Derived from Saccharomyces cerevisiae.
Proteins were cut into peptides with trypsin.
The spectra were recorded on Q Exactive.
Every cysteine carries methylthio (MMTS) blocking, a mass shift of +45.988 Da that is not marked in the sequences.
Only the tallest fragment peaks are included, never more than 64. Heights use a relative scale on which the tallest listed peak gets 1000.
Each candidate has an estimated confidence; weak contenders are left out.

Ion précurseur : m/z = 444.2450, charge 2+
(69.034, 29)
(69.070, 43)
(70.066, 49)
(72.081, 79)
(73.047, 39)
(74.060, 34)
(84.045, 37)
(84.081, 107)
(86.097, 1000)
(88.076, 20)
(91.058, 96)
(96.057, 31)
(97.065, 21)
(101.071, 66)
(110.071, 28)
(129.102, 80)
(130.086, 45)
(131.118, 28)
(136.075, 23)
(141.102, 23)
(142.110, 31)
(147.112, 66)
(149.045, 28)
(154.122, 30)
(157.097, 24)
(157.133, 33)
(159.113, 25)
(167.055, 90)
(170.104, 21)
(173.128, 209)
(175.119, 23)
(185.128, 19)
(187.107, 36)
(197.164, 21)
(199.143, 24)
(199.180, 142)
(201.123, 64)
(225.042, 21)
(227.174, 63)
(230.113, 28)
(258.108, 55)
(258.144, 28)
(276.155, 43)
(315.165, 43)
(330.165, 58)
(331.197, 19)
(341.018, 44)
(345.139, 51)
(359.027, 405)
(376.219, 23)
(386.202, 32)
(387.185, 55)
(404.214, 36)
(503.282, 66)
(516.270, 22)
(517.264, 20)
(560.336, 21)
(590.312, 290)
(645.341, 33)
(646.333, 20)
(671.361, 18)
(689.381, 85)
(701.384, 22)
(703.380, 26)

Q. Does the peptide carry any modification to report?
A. No, none to report.

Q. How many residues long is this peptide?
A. The peptide has 9 residues.

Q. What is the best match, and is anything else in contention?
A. TPVSASPTK, 0.98

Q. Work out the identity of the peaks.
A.
147.112 y1
503.282 y5
590.312 y6
689.381 y7
129.102 y1-H2O
130.086 y1-NH3
671.361 y7-H2O
74.060 a1
70.066 immonium P
72.081 immonium V
84.081 immonium K-NH3

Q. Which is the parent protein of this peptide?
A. Transcriptional repressor XBP1 (XBP1, P40489), residues 141 to 149.

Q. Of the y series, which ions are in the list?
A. y1, y5, y6 and y7.

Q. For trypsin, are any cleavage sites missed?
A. None were missed.

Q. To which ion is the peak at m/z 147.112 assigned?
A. The peak at m/z 147.112 is assigned to y1, which represents the last residue (K), charge 1+.